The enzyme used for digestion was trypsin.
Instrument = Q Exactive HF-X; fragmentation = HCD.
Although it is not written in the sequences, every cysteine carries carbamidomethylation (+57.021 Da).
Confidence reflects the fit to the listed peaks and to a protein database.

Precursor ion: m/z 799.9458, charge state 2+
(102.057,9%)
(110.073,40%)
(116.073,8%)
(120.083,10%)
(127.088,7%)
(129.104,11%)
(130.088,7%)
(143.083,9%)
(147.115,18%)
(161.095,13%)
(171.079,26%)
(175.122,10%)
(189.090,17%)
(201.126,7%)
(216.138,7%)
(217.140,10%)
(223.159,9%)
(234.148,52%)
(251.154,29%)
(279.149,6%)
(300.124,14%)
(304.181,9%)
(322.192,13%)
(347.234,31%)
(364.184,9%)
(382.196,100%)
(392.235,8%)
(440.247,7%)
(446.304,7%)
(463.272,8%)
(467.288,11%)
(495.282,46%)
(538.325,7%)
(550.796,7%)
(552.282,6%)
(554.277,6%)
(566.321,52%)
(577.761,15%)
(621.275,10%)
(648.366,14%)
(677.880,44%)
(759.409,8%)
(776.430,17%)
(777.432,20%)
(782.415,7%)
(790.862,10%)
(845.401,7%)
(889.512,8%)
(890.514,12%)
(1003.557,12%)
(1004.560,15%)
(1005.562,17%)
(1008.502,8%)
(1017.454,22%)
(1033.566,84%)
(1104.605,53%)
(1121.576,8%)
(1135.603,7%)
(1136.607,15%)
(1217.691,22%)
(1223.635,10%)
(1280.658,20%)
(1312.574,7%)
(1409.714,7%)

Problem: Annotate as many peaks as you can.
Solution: {"y1 +K": 147.115, "y2 +S": 234.148, "y3 +I": 347.234, "y10": 1033.566, "y11 +A": 1104.605, "y12 +L": 1217.691, "y13(2+) +H": 677.880, "b3 +MIH": 382.196, "b4 +L": 495.282, "b5 +A": 566.321, "y1-18": 129.104, "y1-17": 130.088, "y2-18": 216.138, "b3-18": 364.184, "b7-18": 759.409, "a2": 217.140, "a4": 467.288, "a5": 538.325, "int. SI": 201.126, "int. IH-28": 223.159, "int. IH": 251.154, "int. HLA": 322.192, "imm. H": 110.073}

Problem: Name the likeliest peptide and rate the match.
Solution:
* MIHLAPNTSSSIISK: 99%
Probable co-eluting peptide: STEGSMNIQSDVLSK (2+, m/z 798.40): b2 189.090, y4 446.304, y6 648.366, y7 776.430, y8 889.512, y9 1003.557